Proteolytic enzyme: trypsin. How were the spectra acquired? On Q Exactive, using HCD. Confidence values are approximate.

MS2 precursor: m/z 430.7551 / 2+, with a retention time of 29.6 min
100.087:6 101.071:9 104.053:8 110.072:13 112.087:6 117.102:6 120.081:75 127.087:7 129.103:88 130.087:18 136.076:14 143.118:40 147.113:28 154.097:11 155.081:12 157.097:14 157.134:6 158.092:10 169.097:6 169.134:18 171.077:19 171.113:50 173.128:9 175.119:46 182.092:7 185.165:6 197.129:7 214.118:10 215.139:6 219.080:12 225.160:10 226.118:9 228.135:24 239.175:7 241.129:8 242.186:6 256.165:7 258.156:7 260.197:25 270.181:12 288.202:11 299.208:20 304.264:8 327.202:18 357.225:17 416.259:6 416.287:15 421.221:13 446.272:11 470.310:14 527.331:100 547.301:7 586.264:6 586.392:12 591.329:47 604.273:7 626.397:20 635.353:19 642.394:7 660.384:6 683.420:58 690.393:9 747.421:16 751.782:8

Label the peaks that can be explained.
y1 +R (175.119) | y3 +VM[+15.9949] (421.221) | y5 +GL (591.329) | y6 +V (690.393) | y7 +G (747.421) | b2 +LG (171.113) | b3 +V (270.181) | b4 +G (327.202) | y1-NH3 (158.092) | y2-CH4SO (258.156) | y3-CH4SO (357.225) | y4-CH4SO (470.310) | y5-CH4SO (527.331) | y6-CH4SO (626.397) | y7-CH4SO (683.420) | a2 (143.118) | a3 (242.186) | a4 (299.208) | int. GVG (214.118) | immonium M (104.053) | immonium R-NH3 (112.087)

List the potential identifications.
LGVGLVM[+15.9949]R (0.99)